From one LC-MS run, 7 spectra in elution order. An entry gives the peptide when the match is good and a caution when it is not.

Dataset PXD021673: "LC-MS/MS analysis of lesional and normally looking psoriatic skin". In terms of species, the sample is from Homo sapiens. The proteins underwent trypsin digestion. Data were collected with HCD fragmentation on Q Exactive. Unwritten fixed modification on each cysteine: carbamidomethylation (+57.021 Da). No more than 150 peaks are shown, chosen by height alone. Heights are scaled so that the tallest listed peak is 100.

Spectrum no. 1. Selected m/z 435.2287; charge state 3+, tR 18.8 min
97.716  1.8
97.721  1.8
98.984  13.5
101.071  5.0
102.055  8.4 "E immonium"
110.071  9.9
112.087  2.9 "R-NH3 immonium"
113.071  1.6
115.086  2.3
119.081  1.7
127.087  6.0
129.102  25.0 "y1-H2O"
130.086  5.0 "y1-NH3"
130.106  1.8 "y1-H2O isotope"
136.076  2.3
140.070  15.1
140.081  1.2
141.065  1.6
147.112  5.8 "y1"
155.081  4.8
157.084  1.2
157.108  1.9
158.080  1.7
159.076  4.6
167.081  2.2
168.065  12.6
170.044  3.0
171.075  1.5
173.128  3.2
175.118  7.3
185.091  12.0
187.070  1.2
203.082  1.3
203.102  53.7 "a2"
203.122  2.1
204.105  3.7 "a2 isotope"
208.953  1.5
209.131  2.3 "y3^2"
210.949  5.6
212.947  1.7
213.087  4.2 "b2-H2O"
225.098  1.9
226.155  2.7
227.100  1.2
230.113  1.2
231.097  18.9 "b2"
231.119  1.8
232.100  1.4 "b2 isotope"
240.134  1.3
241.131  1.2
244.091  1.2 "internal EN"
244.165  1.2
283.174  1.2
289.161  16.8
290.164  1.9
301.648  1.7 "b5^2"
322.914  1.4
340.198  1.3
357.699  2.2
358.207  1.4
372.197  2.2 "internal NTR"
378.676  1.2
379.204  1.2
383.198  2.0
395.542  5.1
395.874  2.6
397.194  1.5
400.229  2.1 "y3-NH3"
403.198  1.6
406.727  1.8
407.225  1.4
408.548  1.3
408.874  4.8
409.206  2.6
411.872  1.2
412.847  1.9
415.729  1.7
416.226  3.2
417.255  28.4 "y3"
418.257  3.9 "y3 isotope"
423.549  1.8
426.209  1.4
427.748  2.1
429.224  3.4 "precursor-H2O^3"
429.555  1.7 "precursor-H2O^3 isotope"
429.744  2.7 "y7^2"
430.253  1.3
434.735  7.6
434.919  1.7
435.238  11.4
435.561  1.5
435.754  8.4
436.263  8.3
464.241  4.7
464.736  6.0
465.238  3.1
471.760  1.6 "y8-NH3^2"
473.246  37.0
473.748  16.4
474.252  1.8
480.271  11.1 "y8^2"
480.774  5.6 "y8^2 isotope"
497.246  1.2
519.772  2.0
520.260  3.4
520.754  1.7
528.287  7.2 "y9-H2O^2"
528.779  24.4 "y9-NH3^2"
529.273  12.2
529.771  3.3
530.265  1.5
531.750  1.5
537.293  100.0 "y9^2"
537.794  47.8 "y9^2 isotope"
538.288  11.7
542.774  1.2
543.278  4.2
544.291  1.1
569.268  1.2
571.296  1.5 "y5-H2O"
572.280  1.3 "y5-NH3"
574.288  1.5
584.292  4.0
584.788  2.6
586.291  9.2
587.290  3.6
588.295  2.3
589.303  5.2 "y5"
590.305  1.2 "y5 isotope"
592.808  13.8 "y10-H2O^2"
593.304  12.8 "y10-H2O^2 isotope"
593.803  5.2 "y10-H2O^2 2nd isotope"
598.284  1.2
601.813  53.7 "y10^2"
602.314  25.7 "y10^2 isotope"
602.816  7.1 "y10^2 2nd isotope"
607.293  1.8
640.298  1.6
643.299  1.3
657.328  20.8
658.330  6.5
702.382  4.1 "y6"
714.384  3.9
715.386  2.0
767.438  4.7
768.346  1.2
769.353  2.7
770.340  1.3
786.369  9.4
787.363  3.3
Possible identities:
- TENTRLGDNRK	secure, 99%
Molecular formula: C51H90N20O20 | Mass error: +0.2 ppm | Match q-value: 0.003 | Protein match: Filaggrin (FLG, P20930) | Species: Homo sapiens | Order taken from the database: G7-D8, N9-R10

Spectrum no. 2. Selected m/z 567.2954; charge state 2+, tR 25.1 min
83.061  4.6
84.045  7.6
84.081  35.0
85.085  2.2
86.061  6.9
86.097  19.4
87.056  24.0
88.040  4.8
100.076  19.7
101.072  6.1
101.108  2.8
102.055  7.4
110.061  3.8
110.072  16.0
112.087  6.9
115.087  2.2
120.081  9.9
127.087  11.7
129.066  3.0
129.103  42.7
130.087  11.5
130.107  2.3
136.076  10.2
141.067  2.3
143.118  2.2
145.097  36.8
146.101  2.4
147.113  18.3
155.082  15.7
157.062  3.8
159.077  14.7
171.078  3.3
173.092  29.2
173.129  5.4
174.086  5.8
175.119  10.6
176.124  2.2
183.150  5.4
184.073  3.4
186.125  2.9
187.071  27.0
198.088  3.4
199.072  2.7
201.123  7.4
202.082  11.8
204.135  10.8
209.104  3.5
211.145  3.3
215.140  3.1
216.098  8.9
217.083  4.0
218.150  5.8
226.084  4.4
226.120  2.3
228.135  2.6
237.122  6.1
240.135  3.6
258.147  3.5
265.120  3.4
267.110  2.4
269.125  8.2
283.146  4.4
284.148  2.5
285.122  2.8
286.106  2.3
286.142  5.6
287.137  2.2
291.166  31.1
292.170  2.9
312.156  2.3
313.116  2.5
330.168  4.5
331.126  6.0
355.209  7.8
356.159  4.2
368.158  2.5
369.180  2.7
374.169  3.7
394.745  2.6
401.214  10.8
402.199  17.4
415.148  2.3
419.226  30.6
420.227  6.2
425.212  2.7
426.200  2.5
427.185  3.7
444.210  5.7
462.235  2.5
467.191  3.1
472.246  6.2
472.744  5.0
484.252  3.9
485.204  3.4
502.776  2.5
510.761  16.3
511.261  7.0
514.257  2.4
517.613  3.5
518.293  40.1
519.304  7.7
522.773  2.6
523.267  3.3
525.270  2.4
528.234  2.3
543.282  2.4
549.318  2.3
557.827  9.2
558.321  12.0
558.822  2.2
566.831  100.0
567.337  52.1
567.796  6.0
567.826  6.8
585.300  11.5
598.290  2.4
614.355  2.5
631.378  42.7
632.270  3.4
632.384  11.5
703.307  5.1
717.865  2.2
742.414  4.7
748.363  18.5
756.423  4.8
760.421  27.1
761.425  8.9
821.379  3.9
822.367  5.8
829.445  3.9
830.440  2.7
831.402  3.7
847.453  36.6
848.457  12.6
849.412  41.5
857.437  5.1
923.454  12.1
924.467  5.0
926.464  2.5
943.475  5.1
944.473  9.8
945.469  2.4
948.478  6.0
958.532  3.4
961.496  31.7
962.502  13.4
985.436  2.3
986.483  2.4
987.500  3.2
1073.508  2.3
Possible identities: no peptide assigned
Seems to contain ions of: DAVTYTEHAK/2 at m/z 567.78, with y1 147.113, b2 187.071, y2 218.150, b3 286.142, y3 355.209, y4 484.252, y5 585.300, y6 748.363, y7 849.412, y8 948.478

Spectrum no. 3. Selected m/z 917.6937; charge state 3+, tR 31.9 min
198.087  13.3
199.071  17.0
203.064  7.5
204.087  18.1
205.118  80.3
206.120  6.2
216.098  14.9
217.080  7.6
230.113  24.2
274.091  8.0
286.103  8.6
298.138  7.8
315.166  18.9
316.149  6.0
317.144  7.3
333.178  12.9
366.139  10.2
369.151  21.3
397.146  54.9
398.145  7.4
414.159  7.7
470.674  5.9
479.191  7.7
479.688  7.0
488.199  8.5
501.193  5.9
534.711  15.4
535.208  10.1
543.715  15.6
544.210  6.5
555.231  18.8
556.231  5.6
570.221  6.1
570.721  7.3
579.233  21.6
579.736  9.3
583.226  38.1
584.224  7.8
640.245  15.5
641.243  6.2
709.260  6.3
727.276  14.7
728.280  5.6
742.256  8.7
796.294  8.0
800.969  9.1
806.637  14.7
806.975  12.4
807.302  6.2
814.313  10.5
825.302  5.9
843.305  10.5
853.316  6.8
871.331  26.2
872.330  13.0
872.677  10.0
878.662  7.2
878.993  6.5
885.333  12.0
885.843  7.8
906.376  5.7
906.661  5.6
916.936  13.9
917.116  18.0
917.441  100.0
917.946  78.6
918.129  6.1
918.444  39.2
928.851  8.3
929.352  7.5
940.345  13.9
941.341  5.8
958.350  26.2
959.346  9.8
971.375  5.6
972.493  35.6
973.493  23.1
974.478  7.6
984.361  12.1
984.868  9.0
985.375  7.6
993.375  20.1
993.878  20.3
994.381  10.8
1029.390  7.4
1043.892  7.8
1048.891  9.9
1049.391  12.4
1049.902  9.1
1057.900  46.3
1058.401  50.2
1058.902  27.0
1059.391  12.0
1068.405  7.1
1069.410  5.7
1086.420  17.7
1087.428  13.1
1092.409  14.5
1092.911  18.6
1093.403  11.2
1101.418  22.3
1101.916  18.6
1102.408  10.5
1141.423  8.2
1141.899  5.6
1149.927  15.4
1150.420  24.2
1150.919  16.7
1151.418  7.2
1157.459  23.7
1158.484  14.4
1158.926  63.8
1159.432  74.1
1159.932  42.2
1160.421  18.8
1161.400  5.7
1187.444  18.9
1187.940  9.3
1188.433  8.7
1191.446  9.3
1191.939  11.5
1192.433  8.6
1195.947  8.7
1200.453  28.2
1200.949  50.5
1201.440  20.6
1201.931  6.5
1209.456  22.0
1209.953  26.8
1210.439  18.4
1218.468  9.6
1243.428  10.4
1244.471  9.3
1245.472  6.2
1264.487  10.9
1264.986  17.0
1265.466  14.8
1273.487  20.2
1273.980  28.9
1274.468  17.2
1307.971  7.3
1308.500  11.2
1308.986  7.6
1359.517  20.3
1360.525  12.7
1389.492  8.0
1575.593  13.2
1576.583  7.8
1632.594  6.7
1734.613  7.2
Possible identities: unknown

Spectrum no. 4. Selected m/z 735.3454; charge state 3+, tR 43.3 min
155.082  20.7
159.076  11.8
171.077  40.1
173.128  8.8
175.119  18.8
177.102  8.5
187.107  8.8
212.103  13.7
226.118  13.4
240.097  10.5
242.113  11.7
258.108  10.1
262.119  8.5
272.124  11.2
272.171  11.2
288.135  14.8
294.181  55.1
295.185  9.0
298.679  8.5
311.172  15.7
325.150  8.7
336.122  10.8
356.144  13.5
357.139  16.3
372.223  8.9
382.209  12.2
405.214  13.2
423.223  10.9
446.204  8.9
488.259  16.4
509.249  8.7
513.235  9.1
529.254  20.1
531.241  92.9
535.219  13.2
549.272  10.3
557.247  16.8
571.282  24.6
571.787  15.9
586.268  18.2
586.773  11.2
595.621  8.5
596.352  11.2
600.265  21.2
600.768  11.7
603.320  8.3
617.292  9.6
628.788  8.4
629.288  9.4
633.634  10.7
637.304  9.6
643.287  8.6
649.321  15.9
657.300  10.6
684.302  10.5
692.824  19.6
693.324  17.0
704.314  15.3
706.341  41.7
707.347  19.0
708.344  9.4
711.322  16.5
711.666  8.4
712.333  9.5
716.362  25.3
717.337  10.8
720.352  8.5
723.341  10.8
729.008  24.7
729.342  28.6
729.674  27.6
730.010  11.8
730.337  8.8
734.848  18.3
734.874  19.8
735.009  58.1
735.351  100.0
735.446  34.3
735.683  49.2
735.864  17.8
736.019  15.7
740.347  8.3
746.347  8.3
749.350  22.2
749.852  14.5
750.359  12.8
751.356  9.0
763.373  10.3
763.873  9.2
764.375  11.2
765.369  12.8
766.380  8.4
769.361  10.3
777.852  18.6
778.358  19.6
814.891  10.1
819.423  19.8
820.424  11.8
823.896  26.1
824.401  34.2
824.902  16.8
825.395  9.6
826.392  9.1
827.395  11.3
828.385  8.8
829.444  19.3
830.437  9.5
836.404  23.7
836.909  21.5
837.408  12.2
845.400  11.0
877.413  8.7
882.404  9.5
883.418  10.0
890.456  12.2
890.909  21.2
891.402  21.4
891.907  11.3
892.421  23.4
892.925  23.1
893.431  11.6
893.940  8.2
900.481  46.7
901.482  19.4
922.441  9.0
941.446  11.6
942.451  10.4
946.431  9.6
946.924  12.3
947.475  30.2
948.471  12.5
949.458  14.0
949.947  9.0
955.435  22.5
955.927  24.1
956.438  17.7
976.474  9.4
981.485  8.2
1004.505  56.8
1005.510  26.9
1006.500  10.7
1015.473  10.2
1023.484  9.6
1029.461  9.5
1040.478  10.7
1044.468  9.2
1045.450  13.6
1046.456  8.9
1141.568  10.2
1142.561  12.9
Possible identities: unknown

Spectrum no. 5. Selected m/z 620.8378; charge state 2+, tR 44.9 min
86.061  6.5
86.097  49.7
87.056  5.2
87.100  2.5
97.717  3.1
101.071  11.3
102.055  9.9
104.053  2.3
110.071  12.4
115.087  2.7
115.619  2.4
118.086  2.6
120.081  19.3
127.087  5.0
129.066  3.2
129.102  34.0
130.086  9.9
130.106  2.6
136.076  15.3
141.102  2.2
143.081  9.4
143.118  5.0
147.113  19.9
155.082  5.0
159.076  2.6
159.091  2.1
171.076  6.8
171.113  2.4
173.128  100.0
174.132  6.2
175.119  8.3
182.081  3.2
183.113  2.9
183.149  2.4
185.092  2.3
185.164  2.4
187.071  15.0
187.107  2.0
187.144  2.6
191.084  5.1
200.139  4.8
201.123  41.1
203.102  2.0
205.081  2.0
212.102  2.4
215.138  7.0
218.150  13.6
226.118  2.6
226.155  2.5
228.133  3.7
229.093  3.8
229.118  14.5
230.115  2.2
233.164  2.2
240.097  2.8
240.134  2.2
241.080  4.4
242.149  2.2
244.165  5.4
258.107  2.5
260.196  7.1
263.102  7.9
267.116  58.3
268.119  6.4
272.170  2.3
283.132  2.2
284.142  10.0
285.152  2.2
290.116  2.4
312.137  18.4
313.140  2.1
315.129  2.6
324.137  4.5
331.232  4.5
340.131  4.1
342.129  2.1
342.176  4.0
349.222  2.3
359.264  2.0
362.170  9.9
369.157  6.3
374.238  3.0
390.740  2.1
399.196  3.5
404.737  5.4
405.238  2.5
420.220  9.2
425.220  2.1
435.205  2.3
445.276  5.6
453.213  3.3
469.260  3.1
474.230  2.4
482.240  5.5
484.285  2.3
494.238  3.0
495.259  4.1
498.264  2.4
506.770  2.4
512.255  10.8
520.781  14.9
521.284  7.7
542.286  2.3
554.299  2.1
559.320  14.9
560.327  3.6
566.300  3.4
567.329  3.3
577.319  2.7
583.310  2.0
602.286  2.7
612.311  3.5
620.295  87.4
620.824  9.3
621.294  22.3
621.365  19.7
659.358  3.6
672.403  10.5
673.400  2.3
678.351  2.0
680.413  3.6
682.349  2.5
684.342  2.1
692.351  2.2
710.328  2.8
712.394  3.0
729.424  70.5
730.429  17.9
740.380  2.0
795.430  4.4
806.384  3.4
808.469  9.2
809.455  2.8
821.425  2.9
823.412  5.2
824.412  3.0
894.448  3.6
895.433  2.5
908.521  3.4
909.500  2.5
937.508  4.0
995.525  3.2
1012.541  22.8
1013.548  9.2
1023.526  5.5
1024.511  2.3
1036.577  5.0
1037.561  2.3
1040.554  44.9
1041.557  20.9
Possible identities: no confident match

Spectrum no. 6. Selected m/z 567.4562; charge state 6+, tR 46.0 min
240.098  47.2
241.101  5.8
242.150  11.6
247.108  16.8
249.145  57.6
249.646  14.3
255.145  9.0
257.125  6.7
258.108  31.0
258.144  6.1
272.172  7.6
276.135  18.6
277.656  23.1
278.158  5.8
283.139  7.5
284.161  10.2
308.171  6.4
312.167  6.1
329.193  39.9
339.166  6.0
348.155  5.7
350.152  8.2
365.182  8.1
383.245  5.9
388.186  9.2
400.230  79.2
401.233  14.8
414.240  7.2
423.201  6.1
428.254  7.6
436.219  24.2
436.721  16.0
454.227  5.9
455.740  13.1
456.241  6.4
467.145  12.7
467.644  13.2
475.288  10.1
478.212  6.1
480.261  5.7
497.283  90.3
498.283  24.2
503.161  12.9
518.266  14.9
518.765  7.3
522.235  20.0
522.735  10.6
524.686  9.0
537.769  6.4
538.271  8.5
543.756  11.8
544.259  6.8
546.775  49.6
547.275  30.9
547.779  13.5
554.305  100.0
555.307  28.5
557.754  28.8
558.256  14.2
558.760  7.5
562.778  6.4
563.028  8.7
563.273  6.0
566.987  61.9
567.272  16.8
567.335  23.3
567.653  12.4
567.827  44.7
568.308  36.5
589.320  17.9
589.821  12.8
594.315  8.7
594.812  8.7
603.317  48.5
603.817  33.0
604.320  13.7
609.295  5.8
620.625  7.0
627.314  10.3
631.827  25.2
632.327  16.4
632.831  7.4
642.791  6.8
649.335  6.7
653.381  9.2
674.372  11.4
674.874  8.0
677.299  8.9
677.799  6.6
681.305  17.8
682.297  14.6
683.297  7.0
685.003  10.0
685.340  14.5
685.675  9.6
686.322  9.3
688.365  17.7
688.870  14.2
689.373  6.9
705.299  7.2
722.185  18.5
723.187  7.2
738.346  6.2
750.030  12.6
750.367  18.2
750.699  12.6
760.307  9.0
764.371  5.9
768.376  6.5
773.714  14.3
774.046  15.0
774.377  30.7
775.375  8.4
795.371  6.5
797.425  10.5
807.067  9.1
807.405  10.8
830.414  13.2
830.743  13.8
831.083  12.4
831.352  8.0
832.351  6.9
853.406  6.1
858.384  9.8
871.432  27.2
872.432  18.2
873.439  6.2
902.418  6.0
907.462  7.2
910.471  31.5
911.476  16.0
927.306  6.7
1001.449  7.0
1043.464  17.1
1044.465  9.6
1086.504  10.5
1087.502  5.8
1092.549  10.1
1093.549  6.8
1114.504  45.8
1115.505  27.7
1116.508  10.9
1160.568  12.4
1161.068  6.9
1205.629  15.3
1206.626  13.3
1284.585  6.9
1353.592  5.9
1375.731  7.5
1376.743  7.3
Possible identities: none found

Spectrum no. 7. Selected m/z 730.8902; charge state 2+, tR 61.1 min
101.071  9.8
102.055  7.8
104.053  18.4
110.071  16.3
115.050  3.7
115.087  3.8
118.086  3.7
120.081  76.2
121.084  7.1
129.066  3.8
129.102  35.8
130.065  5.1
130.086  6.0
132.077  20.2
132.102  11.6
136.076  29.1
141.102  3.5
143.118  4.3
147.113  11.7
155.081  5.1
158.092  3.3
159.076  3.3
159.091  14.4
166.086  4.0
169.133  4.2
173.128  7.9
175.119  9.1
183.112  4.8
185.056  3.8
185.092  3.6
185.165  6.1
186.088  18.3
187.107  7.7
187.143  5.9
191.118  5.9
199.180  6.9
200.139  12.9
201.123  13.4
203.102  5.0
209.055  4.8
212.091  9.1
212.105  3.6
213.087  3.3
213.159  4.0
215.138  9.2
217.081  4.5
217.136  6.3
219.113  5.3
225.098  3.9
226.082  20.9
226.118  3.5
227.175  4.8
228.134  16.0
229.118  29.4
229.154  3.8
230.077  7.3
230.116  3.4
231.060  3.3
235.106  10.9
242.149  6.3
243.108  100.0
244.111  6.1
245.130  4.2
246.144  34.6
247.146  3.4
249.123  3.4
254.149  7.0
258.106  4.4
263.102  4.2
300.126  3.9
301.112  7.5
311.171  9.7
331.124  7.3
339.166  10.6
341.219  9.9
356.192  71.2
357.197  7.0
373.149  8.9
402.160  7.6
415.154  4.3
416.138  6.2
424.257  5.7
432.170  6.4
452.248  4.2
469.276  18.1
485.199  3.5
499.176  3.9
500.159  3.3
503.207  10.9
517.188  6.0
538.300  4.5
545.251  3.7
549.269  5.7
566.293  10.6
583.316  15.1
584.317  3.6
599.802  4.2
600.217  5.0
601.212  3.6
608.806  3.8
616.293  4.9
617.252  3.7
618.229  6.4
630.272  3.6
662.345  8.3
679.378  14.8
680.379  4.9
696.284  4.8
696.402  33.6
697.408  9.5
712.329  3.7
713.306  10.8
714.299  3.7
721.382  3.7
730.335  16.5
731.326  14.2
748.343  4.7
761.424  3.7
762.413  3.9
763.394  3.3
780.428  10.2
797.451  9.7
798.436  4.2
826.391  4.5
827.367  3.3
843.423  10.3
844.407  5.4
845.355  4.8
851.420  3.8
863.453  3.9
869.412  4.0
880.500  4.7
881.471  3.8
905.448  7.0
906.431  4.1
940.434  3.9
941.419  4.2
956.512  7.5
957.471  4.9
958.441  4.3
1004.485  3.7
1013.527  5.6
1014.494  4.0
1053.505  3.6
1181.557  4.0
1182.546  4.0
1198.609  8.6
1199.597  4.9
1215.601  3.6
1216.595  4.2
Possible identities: no peptide assigned